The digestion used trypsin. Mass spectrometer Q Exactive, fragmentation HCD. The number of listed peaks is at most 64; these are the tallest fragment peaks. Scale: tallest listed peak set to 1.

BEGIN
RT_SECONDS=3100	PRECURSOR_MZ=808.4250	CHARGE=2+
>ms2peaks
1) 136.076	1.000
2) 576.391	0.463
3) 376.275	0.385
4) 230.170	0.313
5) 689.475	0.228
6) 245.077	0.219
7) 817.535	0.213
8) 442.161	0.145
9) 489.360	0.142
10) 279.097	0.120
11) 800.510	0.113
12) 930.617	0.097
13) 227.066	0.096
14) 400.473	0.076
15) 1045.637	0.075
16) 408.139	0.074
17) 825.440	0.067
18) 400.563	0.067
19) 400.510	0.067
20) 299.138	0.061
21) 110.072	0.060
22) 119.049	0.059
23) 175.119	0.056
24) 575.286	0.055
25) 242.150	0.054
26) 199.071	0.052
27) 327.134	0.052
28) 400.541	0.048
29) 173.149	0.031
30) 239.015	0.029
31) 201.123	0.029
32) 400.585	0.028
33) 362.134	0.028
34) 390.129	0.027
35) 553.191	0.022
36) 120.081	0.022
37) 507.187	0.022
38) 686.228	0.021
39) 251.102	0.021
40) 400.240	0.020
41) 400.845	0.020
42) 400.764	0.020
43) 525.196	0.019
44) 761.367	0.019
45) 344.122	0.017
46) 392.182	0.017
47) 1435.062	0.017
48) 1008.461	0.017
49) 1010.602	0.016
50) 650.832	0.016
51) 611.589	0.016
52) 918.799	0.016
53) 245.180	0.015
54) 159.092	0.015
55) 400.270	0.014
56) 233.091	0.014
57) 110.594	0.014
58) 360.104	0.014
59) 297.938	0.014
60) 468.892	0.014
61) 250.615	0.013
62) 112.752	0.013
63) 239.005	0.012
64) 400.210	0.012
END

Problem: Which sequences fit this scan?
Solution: EDYYDIQLSIK(tmt)
Reliability: 99%

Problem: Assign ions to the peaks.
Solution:
136.076 imm Y
201.123 internal LS
227.066 b2-H2O
230.170 cleaved tag
242.150 internal IQ
245.077 b2
251.102 internal DY-CO
279.097 internal DY
299.138 internal YY-CO
327.134 internal YY
376.275 y1
390.129 b3-H2O
392.182 internal YDI
400.270 y5-H2O^2+
408.139 b3
442.161 internal DYY
489.360 y2
553.191 b4-H2O
576.391 y3
686.228 b5
689.475 y4
800.510 y5-NH3
817.535 y5
930.617 y6
1045.637 y7

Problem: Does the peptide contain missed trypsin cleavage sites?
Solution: None present.